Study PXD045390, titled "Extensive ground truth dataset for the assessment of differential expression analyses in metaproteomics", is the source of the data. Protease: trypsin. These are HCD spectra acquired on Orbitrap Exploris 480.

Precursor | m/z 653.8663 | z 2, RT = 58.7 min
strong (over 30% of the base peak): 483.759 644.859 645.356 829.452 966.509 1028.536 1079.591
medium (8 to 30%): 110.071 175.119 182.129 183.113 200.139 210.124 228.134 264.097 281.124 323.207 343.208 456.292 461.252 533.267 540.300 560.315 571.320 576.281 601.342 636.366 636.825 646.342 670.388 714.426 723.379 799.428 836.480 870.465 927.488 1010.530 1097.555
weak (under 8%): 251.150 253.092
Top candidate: QVLHDINVNVR (confidence 99%)
Mods: none
Calculated monoisotopic mass: 1305.7153 Da
Error: +2.1 ppm
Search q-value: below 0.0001
Order taken from the database: Q1-V2, N7-V10
Labelled peaks: 110.071 = H immonium | 175.119 = y1 | 200.139 = a2 | 210.124 = b2-H2O | 228.134 = b2 | 251.150 = int(LH) | 253.092 = int(HD) | 323.207 = b3-H2O | 461.252 = b4-NH3 | 483.759 = y8(2+) | 540.300 = y9(2+) | 576.281 = b5-NH3 | 601.342 = y5 | 644.859 = precursor-H2O(2+) | 645.356 = precursor-NH3(2+) | 714.426 = y6 | 829.452 = y7 | 966.509 = y8 | 1079.591 = y9